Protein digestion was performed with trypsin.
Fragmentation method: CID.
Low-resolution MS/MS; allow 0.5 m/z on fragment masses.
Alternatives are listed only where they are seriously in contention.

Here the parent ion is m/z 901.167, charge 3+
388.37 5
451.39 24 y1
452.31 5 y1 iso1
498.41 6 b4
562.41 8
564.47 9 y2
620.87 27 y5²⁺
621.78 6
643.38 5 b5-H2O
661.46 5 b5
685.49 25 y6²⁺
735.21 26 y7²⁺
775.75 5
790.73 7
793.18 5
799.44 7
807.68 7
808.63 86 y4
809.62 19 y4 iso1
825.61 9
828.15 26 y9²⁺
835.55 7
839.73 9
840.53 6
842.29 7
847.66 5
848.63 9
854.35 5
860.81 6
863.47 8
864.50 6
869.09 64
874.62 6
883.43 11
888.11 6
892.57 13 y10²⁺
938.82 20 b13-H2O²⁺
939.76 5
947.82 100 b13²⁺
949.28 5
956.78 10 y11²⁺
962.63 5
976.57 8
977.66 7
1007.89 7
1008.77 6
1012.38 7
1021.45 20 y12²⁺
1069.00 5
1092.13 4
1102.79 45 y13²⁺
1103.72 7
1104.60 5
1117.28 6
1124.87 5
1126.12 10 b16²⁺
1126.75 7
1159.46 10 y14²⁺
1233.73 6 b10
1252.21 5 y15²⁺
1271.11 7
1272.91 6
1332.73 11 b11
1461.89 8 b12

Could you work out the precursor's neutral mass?
Multiplying (m/z − 1.00728) by 3 gives a neutral mass of 2700.479 Da.

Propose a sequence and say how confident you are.
TPWLYEQEGEVEK[+304.2071]PFIK[+304.2071], confident

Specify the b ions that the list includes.
b4, b5, b10, b11, b12, b13 and b16.

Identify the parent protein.
Pericentriolar material 1 protein (PCM1, Q15154), residues 1209 to 1225.

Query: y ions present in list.
y1, y2, y4, y5, y6, y7, y9, y10, y11, y12, y13, y14 and y15.